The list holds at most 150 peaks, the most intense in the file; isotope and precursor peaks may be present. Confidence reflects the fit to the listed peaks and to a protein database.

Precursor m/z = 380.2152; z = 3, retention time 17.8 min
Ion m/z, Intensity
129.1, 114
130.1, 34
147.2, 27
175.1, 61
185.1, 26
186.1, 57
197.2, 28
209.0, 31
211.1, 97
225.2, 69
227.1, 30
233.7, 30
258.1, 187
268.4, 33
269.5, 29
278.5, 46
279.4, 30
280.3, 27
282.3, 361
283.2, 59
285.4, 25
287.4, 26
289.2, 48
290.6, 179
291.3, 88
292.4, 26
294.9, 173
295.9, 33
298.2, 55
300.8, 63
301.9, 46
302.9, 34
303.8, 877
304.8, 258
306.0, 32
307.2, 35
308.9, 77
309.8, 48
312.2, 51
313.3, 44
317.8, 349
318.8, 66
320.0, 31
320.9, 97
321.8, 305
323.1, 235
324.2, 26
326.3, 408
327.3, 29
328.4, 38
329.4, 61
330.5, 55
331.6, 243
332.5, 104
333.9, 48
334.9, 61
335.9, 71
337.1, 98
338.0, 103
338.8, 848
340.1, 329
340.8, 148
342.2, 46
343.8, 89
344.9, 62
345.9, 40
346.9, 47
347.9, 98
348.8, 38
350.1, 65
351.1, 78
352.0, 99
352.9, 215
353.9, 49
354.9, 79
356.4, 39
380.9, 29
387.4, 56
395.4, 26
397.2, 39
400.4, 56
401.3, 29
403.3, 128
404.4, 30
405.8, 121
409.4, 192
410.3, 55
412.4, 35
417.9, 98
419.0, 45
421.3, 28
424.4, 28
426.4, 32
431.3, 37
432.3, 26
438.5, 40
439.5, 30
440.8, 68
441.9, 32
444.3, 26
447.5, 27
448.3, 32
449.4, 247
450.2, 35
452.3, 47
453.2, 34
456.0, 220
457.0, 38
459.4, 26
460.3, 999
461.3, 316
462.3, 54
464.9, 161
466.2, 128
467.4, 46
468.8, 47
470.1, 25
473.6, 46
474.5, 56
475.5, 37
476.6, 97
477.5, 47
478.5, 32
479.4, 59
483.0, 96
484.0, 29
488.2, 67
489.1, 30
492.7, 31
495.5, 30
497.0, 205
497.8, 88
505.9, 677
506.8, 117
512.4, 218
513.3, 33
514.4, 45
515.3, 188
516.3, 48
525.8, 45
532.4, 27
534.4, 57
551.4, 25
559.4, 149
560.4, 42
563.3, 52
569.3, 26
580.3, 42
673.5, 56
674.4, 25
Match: KISHNVGVER 0.99
Modifications: none
Monoisotopic mass: 1137.6255 Da
Error: -1.5 ppm
Matched intensity: 21%
Backbone bonds with an ion: 7 of 9
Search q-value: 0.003
Source protein: Large ribosomal subunit protein bL19 (rplS, Q601V5)
Position in protein: 63-72
Protein's organism: Mesomycoplasma hyopneumoniae
Observed mass: 1137.624 Da
Order taken from the database: I2-S3, V8-E9
Fragment matches: 460.3 (y4+), 505.9 (y9++), 461.3 (y4+ M+1), 290.6 (b5++), 559.4 (y5+), 403.3 (y3+), 466.2 (b4+), 405.8 (y7++), 337.1 (y6++), 483.0 (b9++), 175.1 (y1+), 467.4 (b4+ M+1), 580.3 (b5+), 560.4 (y5+ M+1), 404.4 (y3+ M+1)

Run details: Species in the dataset: Mesomycoplasma hyopneumoniae 232 and Mycoplasma feriruminatoris. Sample conditions: strain: 232; material: cells; medium: Hayflick medium without glucose with 0.5% sodium pyruvate; time: 48 h growth. Cleaved with trypsin. MS instrument: LTQ Orbitrap Velos | fragmentation: CID. The fragment scans are low resolution (about ±0.5 m/z).